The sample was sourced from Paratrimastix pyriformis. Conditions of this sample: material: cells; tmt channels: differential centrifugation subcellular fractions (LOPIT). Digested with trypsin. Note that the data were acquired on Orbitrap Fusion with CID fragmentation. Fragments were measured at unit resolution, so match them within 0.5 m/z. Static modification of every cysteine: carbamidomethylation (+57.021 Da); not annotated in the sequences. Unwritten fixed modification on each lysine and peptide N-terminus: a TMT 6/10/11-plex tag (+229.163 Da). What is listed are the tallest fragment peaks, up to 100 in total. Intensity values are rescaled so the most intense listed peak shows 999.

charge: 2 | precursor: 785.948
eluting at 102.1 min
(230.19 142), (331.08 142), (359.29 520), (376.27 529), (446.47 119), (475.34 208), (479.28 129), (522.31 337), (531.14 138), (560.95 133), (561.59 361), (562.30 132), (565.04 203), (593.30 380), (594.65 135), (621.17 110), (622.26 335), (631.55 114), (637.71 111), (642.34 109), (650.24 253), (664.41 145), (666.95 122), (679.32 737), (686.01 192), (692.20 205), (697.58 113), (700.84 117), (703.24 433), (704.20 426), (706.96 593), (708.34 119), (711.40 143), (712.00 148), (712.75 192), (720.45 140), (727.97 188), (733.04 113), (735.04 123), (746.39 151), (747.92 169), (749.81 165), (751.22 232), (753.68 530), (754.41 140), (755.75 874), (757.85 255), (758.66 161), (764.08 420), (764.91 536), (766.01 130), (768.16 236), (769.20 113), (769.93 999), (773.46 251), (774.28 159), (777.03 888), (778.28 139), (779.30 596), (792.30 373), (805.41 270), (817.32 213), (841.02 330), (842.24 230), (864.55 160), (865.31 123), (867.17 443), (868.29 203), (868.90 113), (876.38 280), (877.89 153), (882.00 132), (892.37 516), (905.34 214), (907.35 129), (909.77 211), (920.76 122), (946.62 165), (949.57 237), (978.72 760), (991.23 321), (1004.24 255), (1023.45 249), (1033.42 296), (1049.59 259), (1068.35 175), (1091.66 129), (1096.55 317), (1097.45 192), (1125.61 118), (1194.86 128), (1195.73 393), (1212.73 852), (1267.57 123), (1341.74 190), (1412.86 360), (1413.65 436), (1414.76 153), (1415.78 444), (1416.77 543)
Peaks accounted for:
  331.08 a1
  359.29 b1
  376.27 y1
  475.34 y2
  522.31 b2
  593.30 b3
  622.26 y3
  650.24 b4
  679.32 y4
  777.03 parent-H2O^2
  779.30 b5
  792.30 y5
  892.37 b6
  949.57 b7
  978.72 y7
  1049.59 y8
  1096.55 b8
  1097.45 b8 isotope
  1195.73 b9
  1212.73 y9
Ranking:
1. EYAGEIGFVK	firm
Calculated monoisotopic mass: 1569.8808 Da
Intensity explained: 32%
Bonds covered: 9 of 9
Protein: Importin subunit alpha-2 (PAPYR_2964, A0ABQ8UQL1)
Residues: 43-52